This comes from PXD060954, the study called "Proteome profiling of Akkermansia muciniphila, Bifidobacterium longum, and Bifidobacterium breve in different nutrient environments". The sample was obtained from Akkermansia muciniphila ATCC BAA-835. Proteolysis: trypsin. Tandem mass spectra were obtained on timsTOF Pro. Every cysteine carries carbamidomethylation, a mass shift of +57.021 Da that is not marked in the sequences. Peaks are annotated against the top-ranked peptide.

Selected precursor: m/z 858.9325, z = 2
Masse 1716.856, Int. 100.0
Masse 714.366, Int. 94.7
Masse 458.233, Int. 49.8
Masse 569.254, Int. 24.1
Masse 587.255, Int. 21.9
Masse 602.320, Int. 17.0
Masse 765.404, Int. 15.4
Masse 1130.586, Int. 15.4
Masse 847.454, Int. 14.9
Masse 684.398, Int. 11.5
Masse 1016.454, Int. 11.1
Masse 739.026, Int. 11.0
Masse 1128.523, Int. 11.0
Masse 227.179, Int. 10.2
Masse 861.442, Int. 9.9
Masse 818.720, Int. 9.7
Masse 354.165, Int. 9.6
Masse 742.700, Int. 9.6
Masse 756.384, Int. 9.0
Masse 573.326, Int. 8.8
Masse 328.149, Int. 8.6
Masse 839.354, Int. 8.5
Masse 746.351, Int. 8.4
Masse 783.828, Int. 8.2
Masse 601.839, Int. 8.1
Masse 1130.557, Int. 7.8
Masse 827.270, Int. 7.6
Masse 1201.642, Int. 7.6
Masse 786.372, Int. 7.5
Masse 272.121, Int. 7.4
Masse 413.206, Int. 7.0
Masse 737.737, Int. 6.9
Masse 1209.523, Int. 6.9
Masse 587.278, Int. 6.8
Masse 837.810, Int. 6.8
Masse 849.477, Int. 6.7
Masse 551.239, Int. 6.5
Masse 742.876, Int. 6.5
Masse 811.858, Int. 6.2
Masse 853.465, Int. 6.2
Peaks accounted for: b3-H2O 272.121, int. TPE 328.149, y4 458.233, b6-H2O 569.254, b6 587.278, y6 684.398, y12++ 714.366, y13-NH3++ 756.384, y7 847.454, b10-H2O 1128.523, y9 1130.586, y10 1201.642, parent 1716.856
ID: TSTPEAPWYIIPADR - high
PTMs: none; Explained intensity: 59%; Bonds covered: 6 of 14; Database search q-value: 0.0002; Observed mass: 1715.850 Da; Order not fixed by the main ion series: T1-T3, P4-E5, P7-W8, P12-R15